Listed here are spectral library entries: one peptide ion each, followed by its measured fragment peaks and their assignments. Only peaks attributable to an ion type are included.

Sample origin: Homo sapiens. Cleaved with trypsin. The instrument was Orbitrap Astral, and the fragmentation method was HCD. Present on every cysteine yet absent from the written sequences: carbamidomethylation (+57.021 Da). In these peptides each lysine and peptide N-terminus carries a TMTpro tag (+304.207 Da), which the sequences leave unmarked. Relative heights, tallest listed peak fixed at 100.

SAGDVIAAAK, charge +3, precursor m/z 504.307
115.086 = 6 = internal AA-CO; 143.081 = 8 = internal AA; 157.133 = 3 = internal IA-CO; 185.129 = 4 = internal IA; 214.120 = 2 = internal AAA; 256.165 = 1 = internal IAA; 261.680 = 1 = y2²⁺; 305.214 = 9 = whole tag;
392.246 = 4 = b1; 435.285 = 2 = a2; 451.319 = 44 = y1; 463.283 = 4 = b2; 520.305 = 2 = b3; 522.356 = 47 = y2; 593.394 = 30 = y3; 617.320 = 2 = b4-H2O;
635.331 = 98 = b4; 664.431 = 17 = y4; 706.402 = 6 = a5; 734.400 = 100 = b5; 847.482 = 18 = b6; 918.524 = 2 = b7
Confidence: 0.99